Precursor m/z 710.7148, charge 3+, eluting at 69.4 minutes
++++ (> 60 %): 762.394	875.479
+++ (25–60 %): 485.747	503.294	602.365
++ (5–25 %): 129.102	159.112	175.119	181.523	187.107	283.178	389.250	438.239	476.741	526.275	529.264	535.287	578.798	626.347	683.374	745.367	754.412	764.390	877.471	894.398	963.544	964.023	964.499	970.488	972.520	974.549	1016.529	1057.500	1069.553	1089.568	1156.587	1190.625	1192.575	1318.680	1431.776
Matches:
* VSPGKTELGATDVLC(cam)VNTIR (99%)
Elemental formula: C90H156N26O31S
Theoretical neutral mass: 2129.1151 Da
Share of listed intensity explained: 68%
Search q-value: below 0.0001
Organism: Toxoplasma gondii
Peak labels: a2 159.112, y1 175.119, b2 187.107, int PGK 283.178, y3 389.250, y7^2 438.239, y4 503.294, b12^2 578.798, y5 602.365, int PGKTEL 626.347, y6-NH3 745.367, y6 762.394, y7 875.479, y18^2 972.520, y8 974.549, y9 1089.568, b12 1156.587, y10 1190.625, y12 1318.680, y13 1431.776

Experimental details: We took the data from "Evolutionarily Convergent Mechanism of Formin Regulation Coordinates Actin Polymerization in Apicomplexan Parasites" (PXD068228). This one is from Toxoplasma gondii ME49. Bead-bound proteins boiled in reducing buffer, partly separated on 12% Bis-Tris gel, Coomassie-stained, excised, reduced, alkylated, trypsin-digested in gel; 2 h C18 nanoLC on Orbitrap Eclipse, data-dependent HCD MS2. Conditions of this sample: strain: ME49; extract: in-gel tryptic digest. The proteins were cleaved with trypsin. The measurements were made on Orbitrap Eclipse.